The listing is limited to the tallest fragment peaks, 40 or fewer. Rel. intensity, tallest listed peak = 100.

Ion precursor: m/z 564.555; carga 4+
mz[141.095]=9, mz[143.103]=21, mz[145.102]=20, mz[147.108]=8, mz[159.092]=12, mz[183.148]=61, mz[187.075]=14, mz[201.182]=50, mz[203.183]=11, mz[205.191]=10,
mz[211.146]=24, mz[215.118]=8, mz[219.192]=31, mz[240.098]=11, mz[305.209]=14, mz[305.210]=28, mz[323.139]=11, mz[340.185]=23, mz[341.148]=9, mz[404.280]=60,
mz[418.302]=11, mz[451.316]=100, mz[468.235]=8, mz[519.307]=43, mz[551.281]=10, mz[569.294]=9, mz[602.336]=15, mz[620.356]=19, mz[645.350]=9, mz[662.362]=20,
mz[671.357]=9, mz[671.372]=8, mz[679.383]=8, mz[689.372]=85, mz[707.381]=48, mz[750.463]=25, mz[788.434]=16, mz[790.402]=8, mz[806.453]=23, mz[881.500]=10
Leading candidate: [+304.2054]-VDTSVPIEQTMGELK[+304.2054]
Estimated probability: 99%
Modified residues: an iTRAQ 8-plex tag on the N-terminus and an iTRAQ 8-plex tag on K15 | Backbone bonds with an ion: 8 of 14 | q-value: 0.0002
Fragment assignments: int PI-CO = 183.15 | int PI = 211.15 | whole tag = 305.21 | int PIE = 340.19 | b1 = 404.28 | y1 = 451.32 | b2 = 519.31 | int PIEQT = 569.29 | b3 = 620.36 | a4 = 679.38 | b4-H2O = 689.37 | b4 = 707.38 | y4 = 750.46 | b5 = 806.45 | y5 = 881.50

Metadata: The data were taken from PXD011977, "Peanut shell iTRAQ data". The sample was prepared from Arachis hypogaea. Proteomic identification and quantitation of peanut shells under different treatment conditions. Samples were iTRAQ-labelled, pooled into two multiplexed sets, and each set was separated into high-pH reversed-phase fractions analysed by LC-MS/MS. Recorded for this sample: run type: fraction series; material: shell; extract: high-pH reversed-phase peptide fraction; itraq channels: mixed treatment conditions. For digestion, trypsin was used. Spectrometer: TripleTOF 5600.